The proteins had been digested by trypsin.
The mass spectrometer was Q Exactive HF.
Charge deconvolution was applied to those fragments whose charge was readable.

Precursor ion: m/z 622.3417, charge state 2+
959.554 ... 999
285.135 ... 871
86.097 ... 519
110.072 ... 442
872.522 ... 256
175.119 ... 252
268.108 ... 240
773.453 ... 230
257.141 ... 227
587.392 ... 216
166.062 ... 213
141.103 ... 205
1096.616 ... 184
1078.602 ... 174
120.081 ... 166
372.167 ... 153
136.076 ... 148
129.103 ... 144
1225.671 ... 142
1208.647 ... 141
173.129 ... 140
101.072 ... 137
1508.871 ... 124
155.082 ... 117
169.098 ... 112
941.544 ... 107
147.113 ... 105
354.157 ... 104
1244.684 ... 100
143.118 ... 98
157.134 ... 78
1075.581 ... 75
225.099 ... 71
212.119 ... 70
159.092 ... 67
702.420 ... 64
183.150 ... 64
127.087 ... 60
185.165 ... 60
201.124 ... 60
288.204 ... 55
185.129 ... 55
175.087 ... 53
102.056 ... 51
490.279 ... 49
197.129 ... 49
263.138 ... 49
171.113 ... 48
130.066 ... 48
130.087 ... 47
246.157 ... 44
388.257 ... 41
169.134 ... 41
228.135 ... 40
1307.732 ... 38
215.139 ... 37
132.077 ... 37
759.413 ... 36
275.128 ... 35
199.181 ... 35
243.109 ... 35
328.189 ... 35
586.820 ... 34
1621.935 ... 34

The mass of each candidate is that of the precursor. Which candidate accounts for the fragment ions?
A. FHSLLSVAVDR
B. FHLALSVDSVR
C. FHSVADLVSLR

C - FHSVADLVSLR. How many b and y ions does each candidate match? 6 for A, 4 for B and 10 for C.

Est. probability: 99%
Assigned peaks:
| m/z | ion |
|---|---|
| 175.12 | y1+ |
| 288.20 | y2+ |
| 587.39 | y5+ |
| 702.42 | y6+ |
| 773.45 | y7+ |
| 872.52 | y8+ |
| 959.55 | y9+ |
| 1096.62 | y10+ |
| 285.14 | b2+ |
| 372.17 | b3+ |
| 941.54 | y9-H2O+ |
| 1078.60 | y10-H2O+ |
| 354.16 | b3-H2O+ |
| 257.14 | a2+ |
| 143.12 | internal VA-CO |
| 171.11 | internal VA |
| 173.13 | internal SL-CO |
| 201.12 | internal SL |
| 225.10 | internal HS |
| 328.19 | internal DLV |
| 86.10 | Imm-L/I |
| 110.07 | Imm-H |
| 120.08 | Imm-F |